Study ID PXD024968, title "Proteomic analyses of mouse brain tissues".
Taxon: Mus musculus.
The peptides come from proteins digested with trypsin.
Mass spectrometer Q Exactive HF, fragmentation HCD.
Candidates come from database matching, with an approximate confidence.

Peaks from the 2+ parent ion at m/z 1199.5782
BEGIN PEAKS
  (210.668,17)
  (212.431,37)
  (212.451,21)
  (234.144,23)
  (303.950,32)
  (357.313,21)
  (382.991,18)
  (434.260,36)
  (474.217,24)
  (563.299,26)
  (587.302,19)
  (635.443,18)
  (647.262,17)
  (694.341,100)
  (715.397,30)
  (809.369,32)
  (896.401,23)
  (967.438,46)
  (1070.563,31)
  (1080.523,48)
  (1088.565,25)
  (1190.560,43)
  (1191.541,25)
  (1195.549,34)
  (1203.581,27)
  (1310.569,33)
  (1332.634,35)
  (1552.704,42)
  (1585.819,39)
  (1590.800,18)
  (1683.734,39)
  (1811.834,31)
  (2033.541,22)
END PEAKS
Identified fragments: y2 +SK 234.14, y4 +TV 434.26, y5 +E 563.30, y6 +M 694.34, y7 +N(deam) 809.37, y8 +S 896.40, y9 +A 967.44, y10 +L 1080.52, y11 +D 1195.55, y12 +D 1310.57, y14 +EI 1552.70, y15 +M 1683.73, y16 +K 1811.83, b4 474.22, b5 +L 587.30, b6 +K 715.40, b9 +MEI 1088.57, b10 +D 1203.58, b9-18 1070.56, precursor-18^2 1190.56
Possible identities:
1. EKSELKMEIDDLASN(deam)METVSK [confident]
Theoretical neutral mass: 2397.1291 Da; Intensity explained: 69%; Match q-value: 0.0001; Protein: Myosin-4 (Myh4, Q5SX39); Position in protein: 1224-1244; Observed mass: 2397.142 Da